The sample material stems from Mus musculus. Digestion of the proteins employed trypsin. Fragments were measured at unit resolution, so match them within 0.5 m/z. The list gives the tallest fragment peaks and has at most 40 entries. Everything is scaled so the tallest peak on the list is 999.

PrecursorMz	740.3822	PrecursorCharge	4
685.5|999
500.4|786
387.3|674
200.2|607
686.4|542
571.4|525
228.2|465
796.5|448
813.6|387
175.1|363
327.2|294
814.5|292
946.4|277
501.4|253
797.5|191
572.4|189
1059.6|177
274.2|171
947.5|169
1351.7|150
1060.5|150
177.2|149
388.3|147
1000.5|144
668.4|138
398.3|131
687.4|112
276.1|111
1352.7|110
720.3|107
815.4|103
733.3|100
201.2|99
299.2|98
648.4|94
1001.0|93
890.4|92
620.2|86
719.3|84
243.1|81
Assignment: NLVKTN[Deamidated]C[Carbamidomethyl]DLYEKLGEYGFQNAILVR
Match probability: 0.85
Other candidates: NLVKTNC[Carbamidomethyl]DLYEKLGEYGFQN[Deamidated]AILVR, probability 0.05
The doubt is over which residue is modified.
Modified residues: deamidation on N6 and carbamidomethylation on C7
Source protein: Albumin (Alb, P07724)
Location: 410-434
Organism: Mus musculus
Observed mass: 2957.500 Da
Fragment matches under the best match:
175.1: y1
274.2: y2
387.3: y3
500.4: y4
571.4: y5
685.5: y6
813.6: y7
228.2: b2
327.2: b3
946.4: b8
1059.6: b9
1351.7: b11
648.4: b16^3
668.4: y6-17
200.2: a2
299.2: a3
388.3: y3 iso1
501.4: y4 iso1
572.4: y5 iso1
686.4: y6 iso1
947.5: b8 iso1
1060.5: b9 iso1
1352.7: b11 iso1